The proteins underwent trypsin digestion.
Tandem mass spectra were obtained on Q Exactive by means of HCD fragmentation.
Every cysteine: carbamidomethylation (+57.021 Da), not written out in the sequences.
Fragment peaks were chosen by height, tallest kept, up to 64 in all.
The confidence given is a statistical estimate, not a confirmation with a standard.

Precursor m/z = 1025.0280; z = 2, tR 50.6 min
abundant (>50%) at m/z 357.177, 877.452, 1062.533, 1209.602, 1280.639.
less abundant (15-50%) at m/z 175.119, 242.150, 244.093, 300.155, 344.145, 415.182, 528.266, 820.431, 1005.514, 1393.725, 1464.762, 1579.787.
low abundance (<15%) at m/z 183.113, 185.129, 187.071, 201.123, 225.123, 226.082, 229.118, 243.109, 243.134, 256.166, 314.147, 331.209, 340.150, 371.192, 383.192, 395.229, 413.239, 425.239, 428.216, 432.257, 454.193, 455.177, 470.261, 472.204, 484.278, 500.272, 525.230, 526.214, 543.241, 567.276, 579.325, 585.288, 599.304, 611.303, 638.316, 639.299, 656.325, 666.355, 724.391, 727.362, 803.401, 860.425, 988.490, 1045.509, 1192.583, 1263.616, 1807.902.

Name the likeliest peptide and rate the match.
{"LQDLDALAFGQGPGSFTGVR": "99%"}

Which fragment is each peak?
y1 175.119, y3 331.209, y4 432.257, y5 579.325, y6 666.355, y8 820.431, y9 877.452, y10 1005.514, y11 1062.533, y12 1209.602, y13 1280.639, y14 1393.725, y15 1464.762, y16 1579.787, y18 1807.902, b2 242.150, b3 357.177, b4 470.261, b5 585.288, b6 656.325, y8-NH3 803.401, y9-NH3 860.425, y10-NH3 988.490, y11-NH3 1045.509, y12-NH3 1192.583, y13-NH3 1263.616, b2-NH3 225.123, b3-NH3 340.150, b5-H2O 567.276, b6-H2O 638.316, b6-NH3 639.299, int AL 185.129, int DA 187.071, int DL-CO 201.123, int DL 229.118, int GQG 243.109, int QD 244.093, int ALA 256.166, int LDA 300.155, int DLD 344.145, int DALA 371.192, int LDAL 413.239, int DLDA 415.182, int QDLD 472.204

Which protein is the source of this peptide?
tRNA threonylcarbamoyladenosine biosynthesis protein TsaB (VSAL_I0910, B6EI13), residues 55 to 74.

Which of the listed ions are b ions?
b2, b3, b4, b5 and b6.

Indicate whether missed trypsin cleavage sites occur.
It has none.